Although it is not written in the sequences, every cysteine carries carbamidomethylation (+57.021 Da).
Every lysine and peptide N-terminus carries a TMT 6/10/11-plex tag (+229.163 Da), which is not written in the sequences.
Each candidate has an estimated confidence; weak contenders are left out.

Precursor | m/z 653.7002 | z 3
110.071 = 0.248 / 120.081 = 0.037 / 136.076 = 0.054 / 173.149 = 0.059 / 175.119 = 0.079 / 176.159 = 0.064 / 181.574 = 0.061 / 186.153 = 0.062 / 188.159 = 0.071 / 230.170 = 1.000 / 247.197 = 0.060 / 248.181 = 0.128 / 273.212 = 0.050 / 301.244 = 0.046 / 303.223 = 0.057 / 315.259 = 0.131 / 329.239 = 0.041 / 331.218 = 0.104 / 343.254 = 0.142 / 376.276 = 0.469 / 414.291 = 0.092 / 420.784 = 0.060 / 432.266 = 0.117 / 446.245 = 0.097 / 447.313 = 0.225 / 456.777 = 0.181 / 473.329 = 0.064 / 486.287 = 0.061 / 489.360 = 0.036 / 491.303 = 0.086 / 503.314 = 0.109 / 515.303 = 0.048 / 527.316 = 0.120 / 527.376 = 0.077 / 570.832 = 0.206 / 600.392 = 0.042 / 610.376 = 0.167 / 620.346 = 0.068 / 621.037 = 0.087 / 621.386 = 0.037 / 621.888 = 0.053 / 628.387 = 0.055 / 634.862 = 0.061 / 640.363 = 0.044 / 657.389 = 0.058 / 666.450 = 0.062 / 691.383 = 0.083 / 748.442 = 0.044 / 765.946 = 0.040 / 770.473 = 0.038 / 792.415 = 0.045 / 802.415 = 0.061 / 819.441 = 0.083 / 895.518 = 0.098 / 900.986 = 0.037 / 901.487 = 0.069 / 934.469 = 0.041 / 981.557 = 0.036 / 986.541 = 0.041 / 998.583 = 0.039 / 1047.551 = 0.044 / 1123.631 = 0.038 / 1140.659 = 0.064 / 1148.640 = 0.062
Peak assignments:
230.170 → intact tag
315.259 → a1
343.254 → b1
376.276 → y1
414.291 → b2
456.777 → b6++
491.303 → y2
527.376 → b3
570.832 → b8++
620.346 → y3
634.862 → b9++
666.450 → b4-NH3
691.383 → y4
792.415 → b12++
802.415 → y5-NH3
819.441 → y5
895.518 → b6-NH3
934.469 → y6
1047.551 → y7
1123.631 → b8-NH3
1140.659 → b8
Rank 1: IALRNDLDQAEDK 0.99
Modified residues: only the fixed ones
Molecular formula: C78[13C]8H145N21[15N]2O28
Calculated monoisotopic mass: 1958.0838 Da
Matched intensity: 50%
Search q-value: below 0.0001

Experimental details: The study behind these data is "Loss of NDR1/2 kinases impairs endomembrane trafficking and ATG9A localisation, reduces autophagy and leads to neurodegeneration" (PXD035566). Sampled organism(s): Mus musculus. Conditions of this sample: strain: C57BL/6J background; material: hippocampus; time: postnatal day 20; extract: total proteome (phospho-enrichment flow-through), high-pH reversed-phase fraction; tmt mix: 5 control and 5 Ndr1/2 double knockout hippocampi; fraction: high-pH fraction 4. The proteins had been digested by trypsin. These are HCD spectra acquired on Orbitrap Eclipse.